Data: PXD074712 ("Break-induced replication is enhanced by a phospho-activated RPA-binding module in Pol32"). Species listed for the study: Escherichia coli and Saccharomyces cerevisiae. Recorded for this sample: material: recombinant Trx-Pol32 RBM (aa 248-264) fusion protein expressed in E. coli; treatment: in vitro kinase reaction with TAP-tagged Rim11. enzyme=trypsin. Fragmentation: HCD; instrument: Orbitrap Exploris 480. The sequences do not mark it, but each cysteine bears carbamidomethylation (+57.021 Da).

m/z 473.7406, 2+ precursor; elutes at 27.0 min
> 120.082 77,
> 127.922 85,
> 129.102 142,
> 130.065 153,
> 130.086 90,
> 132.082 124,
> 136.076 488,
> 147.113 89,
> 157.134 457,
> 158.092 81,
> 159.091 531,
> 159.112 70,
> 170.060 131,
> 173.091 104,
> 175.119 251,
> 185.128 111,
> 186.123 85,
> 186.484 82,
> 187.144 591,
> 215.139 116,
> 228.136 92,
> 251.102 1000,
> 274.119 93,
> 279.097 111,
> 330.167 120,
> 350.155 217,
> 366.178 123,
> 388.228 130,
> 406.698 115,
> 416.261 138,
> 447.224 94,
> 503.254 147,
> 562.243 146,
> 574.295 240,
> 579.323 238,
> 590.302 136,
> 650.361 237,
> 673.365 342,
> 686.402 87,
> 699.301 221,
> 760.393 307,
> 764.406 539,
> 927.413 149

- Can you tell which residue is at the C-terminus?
  Residue: arginine (R).

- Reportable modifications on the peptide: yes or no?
  No modifications to list.

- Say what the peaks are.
  imm. W (159.091), y6 (673.365), y7 (760.393), y1 (175.119), y5 (574.295), y4 (503.254), y3 (388.228), b2 (274.119), y1-NH3 (158.092)

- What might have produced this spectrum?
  {"WSVADNVR": "very high"}